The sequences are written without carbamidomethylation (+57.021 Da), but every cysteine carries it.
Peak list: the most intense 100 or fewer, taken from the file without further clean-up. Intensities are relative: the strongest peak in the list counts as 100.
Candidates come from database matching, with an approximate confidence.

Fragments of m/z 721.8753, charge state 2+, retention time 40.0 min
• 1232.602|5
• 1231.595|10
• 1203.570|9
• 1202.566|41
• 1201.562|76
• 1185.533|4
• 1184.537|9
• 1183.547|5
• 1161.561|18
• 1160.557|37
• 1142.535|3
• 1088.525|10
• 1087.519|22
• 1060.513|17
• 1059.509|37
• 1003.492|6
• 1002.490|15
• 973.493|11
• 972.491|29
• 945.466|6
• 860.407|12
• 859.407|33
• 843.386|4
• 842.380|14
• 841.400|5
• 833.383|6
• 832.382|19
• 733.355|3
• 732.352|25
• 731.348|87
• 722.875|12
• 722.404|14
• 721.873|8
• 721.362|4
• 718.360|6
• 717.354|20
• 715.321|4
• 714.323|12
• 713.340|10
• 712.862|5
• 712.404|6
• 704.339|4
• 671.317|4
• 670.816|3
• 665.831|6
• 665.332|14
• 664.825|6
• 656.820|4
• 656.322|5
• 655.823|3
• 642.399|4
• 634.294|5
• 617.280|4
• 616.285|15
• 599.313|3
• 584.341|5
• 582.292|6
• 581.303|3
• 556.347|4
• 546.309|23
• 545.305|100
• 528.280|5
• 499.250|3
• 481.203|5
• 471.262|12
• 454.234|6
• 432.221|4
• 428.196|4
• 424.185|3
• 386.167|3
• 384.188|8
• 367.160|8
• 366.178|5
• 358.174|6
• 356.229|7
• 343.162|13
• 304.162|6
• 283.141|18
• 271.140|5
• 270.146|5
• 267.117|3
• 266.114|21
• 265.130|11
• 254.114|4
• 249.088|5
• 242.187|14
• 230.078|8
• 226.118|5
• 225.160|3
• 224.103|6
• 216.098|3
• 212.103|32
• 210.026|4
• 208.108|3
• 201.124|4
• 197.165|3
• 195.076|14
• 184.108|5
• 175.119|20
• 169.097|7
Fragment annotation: y_5 = 731.348, y_9 = 1201.562, y_9 iso1 = 1202.566, y_6 = 859.407, y_7 = 972.491, y_5 iso1 = 732.352, y_8 = 1087.519, y_1 = 175.119, y_4-H2O = 616.285, b_2 = 242.187, y_6-NH3 = 842.380, y_10²⁺ = 665.332, int NDI = 343.162, b_4 = 471.262, y_6 iso1 = 860.407, y_5-NH3 = 714.323, y_7 iso1 = 973.493, y_5-H2O = 713.340, y_8 iso1 = 1088.525, y_9 iso2 = 1203.570, y_9-NH3 = 1184.537, precursor²⁺ = 721.873, int ND = 230.078, b_3 = 356.229, b_4-NH3 = 454.234, y_10²⁺ iso1 = 665.831, b_6 = 712.404, int KND = 358.174, y_2 = 304.162, y_9-H2O = 1183.547, y_5²⁺ = 366.178, y_4 = 634.294, y_6-H2O = 841.400, int QP = 226.118, precursor-H2O²⁺ = 712.862, b_5 = 584.341, y_10-H2O²⁺ = 656.322, y_5-NH3 iso1 = 715.321, int QPW(+15.99) = 428.196, y_3 = 432.221, y_6-NH3 iso1 = 843.386, y_9-NH3 iso1 = 1185.533, y_10-H2O²⁺ iso1 = 656.820, a_5 = 556.347, y_5 iso2 = 733.355, b_2-NH3 = 225.160
Peptide: IKNDIQPW(+15.99)QER (75%)

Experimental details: Protease for the digest: trypsin. Instrument | Q Exactive.